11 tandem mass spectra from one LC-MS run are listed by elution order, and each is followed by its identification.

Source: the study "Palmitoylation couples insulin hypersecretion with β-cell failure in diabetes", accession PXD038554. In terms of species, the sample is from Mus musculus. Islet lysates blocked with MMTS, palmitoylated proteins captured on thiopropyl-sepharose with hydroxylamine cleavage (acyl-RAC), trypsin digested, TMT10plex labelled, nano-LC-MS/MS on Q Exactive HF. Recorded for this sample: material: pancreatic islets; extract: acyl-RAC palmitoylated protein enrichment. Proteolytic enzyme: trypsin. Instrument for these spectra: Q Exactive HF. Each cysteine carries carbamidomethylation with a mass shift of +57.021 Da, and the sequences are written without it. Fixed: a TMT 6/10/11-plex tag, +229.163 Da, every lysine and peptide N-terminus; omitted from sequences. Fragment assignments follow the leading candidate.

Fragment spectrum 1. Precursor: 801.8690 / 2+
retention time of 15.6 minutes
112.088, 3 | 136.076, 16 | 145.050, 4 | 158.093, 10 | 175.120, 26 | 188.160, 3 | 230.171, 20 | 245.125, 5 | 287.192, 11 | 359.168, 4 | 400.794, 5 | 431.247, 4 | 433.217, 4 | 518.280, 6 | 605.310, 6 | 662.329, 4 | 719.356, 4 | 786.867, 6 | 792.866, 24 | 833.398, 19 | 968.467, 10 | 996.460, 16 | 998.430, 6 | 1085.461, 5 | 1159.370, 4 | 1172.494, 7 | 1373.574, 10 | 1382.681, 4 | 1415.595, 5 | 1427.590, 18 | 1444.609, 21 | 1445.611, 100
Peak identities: 112.088: Imm-R-NH3, 136.076: Imm-Y, 158.093: y1-NH3, 175.120: y1, 230.171: cleaved tag, 245.125: y2-NH3, 287.192: b1, 359.168: y4-NH3, 431.247: b3, 433.217: y5, 518.280: b4, 605.310: b5, 662.329: b6, 719.356: b7, 792.866: parent-H2O++, 833.398: b9, 968.467: a10, 996.460: b10, 998.430: y12, 1085.461: y13, 1172.494: y14
Sequence: GGSSSGGGGYSSGGGSR (0.99)

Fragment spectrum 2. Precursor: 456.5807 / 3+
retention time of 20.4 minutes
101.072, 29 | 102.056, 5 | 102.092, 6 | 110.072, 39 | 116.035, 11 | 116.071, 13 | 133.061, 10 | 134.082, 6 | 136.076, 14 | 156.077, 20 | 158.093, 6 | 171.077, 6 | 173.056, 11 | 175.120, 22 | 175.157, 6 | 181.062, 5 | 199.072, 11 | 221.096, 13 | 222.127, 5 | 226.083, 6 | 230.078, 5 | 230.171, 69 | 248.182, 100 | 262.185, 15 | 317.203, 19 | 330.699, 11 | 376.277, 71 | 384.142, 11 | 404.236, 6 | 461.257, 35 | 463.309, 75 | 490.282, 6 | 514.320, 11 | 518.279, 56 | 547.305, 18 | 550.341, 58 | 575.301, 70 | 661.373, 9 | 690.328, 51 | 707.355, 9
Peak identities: 101.072: Imm-Q, 173.056: int. GD, 230.078: int. GGD, 230.171: cleaved tag, 317.203: b1, 330.699: y4-H2O++, 376.277: y1, 404.236: b2, 461.257: b3, 463.309: y2, 490.282: a4, 518.279: b4, 547.305: a5, 550.341: y3, 575.301: b5, 661.373: y4-NH3, 690.328: b6
Sequence: SSGGGDQSSK (0.99)

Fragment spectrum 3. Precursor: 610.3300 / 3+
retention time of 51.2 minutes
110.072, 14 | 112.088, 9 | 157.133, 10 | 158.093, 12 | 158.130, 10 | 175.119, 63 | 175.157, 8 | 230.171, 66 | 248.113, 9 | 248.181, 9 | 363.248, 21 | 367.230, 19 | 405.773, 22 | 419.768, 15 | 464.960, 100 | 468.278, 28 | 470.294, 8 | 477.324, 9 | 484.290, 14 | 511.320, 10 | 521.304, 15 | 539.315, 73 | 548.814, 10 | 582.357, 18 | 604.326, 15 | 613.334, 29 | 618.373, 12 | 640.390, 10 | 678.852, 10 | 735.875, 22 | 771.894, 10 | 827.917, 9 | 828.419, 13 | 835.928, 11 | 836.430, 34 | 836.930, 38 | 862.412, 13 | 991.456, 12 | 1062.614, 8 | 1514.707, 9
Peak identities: 110.072: Imm-H, 112.088: Imm-R-NH3, 158.093: y1-NH3, 175.119: y1, 230.171: cleaved tag, 419.768: b3++, 484.290: b4++, 548.814: b5++, 604.326: y5, 613.334: b6++, 678.852: b7++, 735.875: b8++, 862.412: y7, 991.456: y8
Sequence: KNHEEEMNALR (0.99)

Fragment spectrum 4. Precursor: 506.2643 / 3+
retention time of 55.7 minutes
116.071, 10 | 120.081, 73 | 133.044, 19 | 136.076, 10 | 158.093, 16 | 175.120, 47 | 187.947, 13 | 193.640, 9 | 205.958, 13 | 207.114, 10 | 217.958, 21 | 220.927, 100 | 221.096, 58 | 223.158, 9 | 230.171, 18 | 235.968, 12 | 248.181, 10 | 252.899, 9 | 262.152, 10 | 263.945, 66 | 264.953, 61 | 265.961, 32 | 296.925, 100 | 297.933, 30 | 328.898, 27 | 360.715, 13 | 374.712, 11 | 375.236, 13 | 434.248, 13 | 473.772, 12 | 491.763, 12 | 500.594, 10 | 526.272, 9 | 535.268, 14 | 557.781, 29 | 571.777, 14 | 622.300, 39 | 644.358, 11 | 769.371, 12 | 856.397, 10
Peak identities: 120.081: Imm-F, 133.044: Imm-C(cam), 158.093: y1-NH3, 175.120: y1, 193.640: b1++, 230.171: cleaved tag, 262.152: y2, 374.712: b5++, 375.236: y3, 491.763: b7++, 500.594: parent-NH3+++, 535.268: y4, 571.777: b8++, 622.300: y5, 644.358: b4-NH3, 769.371: y6, 856.397: y7
Sequence: RSTSSFSCLSR (0.99)

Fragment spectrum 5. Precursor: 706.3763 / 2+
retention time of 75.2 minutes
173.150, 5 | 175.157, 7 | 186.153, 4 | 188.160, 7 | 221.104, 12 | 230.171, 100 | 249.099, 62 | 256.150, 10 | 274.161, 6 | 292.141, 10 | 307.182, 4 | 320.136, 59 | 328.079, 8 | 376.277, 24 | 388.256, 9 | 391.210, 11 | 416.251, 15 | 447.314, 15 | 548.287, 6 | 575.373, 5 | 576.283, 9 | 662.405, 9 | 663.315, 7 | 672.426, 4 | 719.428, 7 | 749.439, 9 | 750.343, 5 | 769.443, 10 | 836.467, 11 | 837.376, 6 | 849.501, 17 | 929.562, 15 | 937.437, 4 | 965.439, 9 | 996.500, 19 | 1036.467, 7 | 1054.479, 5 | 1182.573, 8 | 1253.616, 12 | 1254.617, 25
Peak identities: 230.171: cleaved tag, 376.277: y1, 388.256: a1, 416.251: b1, 447.314: y2, 548.287: a2, 575.373: y3, 576.283: b2, 662.405: y4, 663.315: b3, 749.439: y5, 750.343: b4, 836.467: y6, 837.376: b5, 937.437: a6, 965.439: b6, 996.500: y7, 1036.467: b7
Sequence: WCSSSQAK (0.99)

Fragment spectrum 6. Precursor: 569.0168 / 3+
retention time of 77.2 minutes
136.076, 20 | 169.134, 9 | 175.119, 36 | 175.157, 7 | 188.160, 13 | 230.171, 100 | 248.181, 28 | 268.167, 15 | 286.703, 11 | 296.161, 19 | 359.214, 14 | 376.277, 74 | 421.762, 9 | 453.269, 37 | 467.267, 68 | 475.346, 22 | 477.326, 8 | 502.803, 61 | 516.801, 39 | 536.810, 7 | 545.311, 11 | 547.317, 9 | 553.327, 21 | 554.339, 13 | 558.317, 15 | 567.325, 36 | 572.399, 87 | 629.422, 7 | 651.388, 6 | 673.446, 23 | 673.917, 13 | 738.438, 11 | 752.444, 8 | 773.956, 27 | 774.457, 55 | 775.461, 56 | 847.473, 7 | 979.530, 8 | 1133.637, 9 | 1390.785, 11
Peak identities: 230.171: cleaved tag, 286.703: y3++, 359.214: b1, 376.277: y1, 467.267: b4++, 475.346: y2, 516.801: b5++, 558.317: b6-H2O++, 567.325: b6++, 572.399: y3, 673.446: y4, 673.917: y8++, 1133.637: b6
Sequence: EKGCVTPVK (0.99)

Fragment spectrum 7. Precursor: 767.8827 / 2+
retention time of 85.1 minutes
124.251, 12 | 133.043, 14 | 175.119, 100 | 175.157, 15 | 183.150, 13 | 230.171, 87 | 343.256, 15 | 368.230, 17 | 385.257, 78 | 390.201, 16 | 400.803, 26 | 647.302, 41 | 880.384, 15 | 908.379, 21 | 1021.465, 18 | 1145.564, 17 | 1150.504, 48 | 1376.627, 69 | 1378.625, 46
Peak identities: 133.043: Imm-C(cam), 175.119: y1, 230.171: cleaved tag, 368.230: y3-NH3, 385.257: y3, 390.201: b1, 647.302: b3, 880.384: a5, 908.379: b5, 1021.465: b6, 1145.564: y9, 1150.504: b7
Sequence: CQETCIEPIR (0.99)

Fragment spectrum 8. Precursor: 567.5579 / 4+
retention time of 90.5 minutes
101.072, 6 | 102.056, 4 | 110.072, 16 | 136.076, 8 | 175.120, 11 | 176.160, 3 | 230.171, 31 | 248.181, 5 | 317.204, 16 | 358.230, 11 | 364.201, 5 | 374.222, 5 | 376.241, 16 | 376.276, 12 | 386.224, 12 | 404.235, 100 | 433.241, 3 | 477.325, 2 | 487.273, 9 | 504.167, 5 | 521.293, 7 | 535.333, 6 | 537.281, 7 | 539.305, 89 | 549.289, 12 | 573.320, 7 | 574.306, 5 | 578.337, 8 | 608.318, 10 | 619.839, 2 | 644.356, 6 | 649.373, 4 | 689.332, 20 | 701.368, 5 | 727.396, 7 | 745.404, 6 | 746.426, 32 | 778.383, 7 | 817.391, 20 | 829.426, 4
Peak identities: 101.072: Imm-Q, 102.056: Imm-E, 110.072: Imm-H, 230.171: cleaved tag, 358.230: b1, 376.276: y1, 433.241: y6-H2O++, 487.273: b2, 574.306: b3, 578.337: y3, 619.839: y9++, 649.373: y4, 689.332: b4, 746.426: y5, 817.391: b5
Sequence: QESDQLVLNQHPASDK (0.99)

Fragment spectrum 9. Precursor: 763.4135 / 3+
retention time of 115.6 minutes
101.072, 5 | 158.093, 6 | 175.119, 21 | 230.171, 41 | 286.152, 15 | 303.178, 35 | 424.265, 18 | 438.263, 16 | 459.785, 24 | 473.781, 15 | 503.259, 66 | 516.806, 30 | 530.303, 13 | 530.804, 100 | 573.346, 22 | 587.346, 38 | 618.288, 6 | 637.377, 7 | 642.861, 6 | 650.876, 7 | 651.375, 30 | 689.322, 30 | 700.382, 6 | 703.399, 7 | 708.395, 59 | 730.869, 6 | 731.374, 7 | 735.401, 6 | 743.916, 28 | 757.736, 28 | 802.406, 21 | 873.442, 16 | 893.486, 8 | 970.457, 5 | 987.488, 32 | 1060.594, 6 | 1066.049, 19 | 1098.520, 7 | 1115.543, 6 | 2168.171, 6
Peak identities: 101.072: Imm-Q, 158.093: y1-NH3, 175.119: y1, 230.171: cleaved tag, 286.152: y2-NH3, 303.178: y2, 438.263: b3++, 473.781: b4++, 503.259: y4, 530.804: b5++, 587.346: b6++, 618.288: y5, 642.861: b7-NH3++, 651.375: b7++, 689.322: y6, 708.395: b8++, 735.401: b9-NH3++, 743.916: b9++, 757.736: parent-NH3+++, 802.406: y7, 873.442: y8, 893.486: b12++, 970.457: y9-NH3, 987.488: y9, 1060.594: b5, 1098.520: y10-NH3, 1115.543: y10
Sequence: KQCANLQNAIADAEQR (0.99)

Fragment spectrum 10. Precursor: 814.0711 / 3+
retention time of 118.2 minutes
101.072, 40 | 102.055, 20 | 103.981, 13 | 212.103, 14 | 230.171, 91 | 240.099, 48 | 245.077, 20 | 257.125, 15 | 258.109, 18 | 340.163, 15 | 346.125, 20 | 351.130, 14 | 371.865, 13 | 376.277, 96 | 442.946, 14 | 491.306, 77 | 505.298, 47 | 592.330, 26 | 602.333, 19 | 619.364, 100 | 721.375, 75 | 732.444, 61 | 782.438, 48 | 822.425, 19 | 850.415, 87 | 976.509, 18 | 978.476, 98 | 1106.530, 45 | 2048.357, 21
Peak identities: 101.072: Imm-Q, 102.055: Imm-E, 230.171: cleaved tag, 240.099: int. EQ-H2O, 245.077: int. ED, 257.125: int. QQ, 258.109: int. EQ, 346.125: int. SEE, 376.277: y1, 491.306: y2, 505.298: b2, 592.330: b3, 602.333: y3-NH3, 619.364: y3, 721.375: b4, 732.444: y4, 822.425: a5, 850.415: b5, 976.509: y6, 978.476: b6, 1106.530: b7
Sequence: FQSEEQQQTEDELQDK (0.99)

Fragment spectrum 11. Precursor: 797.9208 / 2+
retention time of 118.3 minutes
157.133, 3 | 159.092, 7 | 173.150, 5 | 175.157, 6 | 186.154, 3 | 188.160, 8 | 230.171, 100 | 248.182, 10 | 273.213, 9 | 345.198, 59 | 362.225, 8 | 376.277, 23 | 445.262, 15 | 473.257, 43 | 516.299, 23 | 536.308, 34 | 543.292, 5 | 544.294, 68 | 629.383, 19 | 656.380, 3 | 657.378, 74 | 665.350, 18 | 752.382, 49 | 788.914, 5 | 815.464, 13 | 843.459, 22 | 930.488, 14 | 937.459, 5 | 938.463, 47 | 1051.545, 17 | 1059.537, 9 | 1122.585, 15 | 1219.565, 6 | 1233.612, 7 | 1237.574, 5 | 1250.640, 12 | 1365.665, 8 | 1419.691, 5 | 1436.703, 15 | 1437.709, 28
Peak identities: 159.092: Imm-W, 230.171: cleaved tag, 345.198: b1, 376.277: y1, 445.262: a2, 473.257: b2, 516.299: a3, 536.308: y2, 544.294: b3, 629.383: a4, 657.378: b4, 665.350: y3, 752.382: y4, 788.914: parent-H2O++, 815.464: a5, 843.459: b5, 930.488: b6, 938.463: y5, 1051.545: y6, 1059.537: b7, 1122.585: y7, 1219.565: b8, 1233.612: y8-NH3, 1250.640: y8
Sequence: DQALWSECK (0.99)